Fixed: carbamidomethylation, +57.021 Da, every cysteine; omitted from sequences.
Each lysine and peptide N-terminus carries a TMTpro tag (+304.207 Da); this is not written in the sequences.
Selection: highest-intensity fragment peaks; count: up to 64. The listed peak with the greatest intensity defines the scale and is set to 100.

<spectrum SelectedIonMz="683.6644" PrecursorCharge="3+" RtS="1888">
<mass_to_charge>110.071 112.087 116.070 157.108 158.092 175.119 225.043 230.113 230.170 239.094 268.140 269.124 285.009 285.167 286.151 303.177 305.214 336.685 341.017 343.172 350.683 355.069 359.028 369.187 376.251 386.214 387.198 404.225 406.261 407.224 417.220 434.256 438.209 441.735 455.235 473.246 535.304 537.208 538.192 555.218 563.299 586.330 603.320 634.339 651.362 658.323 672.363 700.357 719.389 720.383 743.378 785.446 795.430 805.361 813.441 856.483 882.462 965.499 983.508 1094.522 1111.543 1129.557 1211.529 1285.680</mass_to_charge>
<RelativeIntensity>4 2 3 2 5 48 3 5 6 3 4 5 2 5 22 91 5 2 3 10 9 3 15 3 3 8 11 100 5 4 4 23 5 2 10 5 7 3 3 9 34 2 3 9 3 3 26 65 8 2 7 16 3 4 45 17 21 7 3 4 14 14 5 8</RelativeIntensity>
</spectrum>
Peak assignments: y1+ +R = 175.119, y4+ +GQG = 417.220, y6+ +SV = 603.320, b1+ +A = 376.251, b4+ +TSS = 651.362, y1-H2O+ = 157.108, y1-NH3+ = 158.092, y3-NH3+ = 343.172, y8-CH4SO+ = 743.378, b5-H2O+ = 720.383, R-NH3 immonium = 112.087, intact tag = 305.214
Proposed sequence: ATSSSSSSSGVGM[+15.9949]SVGQGR
ID confidence: strong, 90%
Chemical formula: C73[13C]7H138N24[15N]2O34S; Monoisotopic mass: 2047.9765 Da; Matched intensity: 12%; Backbone bonds with an ion: 5 of 18; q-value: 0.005; Protein match: Lamin-B2 (Lmnb2, P21619)

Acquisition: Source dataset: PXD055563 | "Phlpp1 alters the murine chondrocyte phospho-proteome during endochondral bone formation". Sample source (organism): Mus musculus. Recorded for this sample: material: chondrocytes; extract: total protein (unenriched); fraction: 06. Protein digestion was performed with trypsin. Data acquired on Orbitrap Fusion Lumos.